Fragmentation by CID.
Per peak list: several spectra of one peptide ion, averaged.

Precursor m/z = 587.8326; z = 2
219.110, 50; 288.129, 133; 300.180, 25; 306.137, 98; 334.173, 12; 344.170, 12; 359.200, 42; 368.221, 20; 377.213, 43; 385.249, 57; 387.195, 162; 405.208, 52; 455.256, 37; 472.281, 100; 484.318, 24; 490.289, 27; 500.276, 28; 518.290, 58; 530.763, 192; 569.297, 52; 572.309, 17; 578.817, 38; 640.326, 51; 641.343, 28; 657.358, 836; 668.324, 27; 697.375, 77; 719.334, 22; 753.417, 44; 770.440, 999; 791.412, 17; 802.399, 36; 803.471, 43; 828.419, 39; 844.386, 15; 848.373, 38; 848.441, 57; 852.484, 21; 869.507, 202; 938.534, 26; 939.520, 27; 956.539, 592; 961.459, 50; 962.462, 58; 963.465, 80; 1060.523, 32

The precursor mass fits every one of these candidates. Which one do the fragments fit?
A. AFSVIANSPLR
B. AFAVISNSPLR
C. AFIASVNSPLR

A, that is, AFSVIANSPLR. Matches (b and y ions) = 10 for A, 4 for B and 4 for C.

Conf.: very high
Interpreted peaks: 770.440 = y7 | 657.358 = y6 | 956.539 = y9 | 869.507 = y8 | 387.195 = b4-H2O | 288.129 = b3-H2O | 472.281 = y4 | 306.137 = b3 | 518.290 = b5 | 385.249 = y3 | 569.297 = y5-NH3 | 405.208 = b4 | 640.326 = y6-NH3 | 219.110 = b2 | 753.417 = y7-NH3 | 377.213 = y7-NH3++ | 578.817 = precursor-H2O++ | 455.256 = y4-NH3 | 500.276 = b5-H2O | 939.520 = y9-NH3 | 490.289 = a5 | 938.534 = y9-H2O | 852.484 = y8-NH3 | 368.221 = y3-NH3 | 334.173 = int(FSV)